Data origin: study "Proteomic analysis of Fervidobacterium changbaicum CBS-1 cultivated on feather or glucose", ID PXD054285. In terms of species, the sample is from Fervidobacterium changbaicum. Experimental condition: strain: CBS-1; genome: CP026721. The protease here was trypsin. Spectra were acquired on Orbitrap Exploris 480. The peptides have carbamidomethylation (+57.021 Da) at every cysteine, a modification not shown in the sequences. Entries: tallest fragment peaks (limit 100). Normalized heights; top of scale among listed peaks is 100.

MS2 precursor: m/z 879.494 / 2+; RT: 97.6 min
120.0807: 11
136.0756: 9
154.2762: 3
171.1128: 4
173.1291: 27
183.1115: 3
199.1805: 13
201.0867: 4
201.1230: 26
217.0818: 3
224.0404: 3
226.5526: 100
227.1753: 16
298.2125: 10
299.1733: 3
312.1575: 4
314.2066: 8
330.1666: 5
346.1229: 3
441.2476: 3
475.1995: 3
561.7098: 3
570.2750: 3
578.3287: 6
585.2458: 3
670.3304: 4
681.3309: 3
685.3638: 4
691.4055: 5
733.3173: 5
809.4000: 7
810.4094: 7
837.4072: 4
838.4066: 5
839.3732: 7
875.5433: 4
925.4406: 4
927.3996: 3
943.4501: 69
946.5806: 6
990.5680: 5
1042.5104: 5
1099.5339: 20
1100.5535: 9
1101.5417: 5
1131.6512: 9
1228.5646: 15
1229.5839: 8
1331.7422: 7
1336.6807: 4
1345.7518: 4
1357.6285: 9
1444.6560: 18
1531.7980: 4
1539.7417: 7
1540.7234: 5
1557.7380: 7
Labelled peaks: 578.33 -> y5 | 691.41 -> y6 | 875.54 -> y8 | 946.58 -> y9 | 1131.65 -> y11 | 1331.74 -> y13 | 1531.80 -> y15 | 227.18 -> b2 | 298.21 -> b3 | 199.18 -> a2 | 120.08 -> imm(F)
Leading candidate: LIAEAEGQALAIANVFK (prob. 0.99)
PTMs: none
Chemical formula: C80H132N20O24
Theoretical neutral mass: 1756.9723 Da
Explained intensity: 16%
Bond coverage: 8 of 16
Observed mass: 1756.973 Da